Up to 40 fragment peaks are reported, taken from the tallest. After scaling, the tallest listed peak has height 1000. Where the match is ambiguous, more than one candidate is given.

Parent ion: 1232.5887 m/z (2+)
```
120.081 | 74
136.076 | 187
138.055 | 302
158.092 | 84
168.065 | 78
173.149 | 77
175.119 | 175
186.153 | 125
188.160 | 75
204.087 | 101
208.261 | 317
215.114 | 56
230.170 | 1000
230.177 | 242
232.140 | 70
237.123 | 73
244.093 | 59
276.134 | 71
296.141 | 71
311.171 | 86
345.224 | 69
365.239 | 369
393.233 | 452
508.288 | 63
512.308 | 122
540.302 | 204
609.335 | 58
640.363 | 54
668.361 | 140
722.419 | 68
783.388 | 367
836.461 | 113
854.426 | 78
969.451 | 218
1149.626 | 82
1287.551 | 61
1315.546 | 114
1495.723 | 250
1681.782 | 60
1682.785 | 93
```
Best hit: [+229.1629]-YFQDADGC[+57.0215]ELAENITYLGR
Confidence: firm
Mods: a TMT 6/10/11-plex tag on the N-terminus and carbamidomethylation on C8; Share of listed intensity explained: 76%; Backbone bonds with an ion: 14 of 18; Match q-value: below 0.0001; Source protein: CWF19-like protein 1 (CWF19L1, Q69YN2); Location: 80-98; Measured neutral mass: 2463.163 Da
Annotation:
| m/z | ion |
|---|---|
| 120.08 | F immonium |
| 136.08 | Y immonium |
| 158.09 | y1-NH3 |
| 175.12 | y1 |
| 215.11 | y2-NH3 |
| 230.17 | intact tag |
| 232.14 | y2 |
| 244.09 | internal QD |
| 276.13 | internal FQ |
| 345.22 | y3 |
| 365.24 | a1 |
| 393.23 | b1 |
| 508.29 | y4 |
| 512.31 | a2 |
| 540.30 | b2 |
| 609.34 | y5 |
| 640.36 | a3 |
| 668.36 | b3 |
| 722.42 | y6 |
| 783.39 | b4 |
| 836.46 | y7 |
| 854.43 | b5 |
| 969.45 | b6 |
| 1149.63 | y10 |
| 1287.55 | a9 |
| 1315.55 | b9 |
| 1495.72 | y13 |
| 1681.78 | y15 |
| 1682.79 | y15 13C |

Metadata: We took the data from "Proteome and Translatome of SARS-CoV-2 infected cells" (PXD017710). Derived from Homo sapiens. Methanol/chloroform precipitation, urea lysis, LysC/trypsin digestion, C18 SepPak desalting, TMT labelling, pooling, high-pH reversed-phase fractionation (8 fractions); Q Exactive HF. The sample: run type: fraction series; material: cells; fraction: 3. Digested with trypsin. How were the spectra acquired? On Q Exactive HF, using HCD.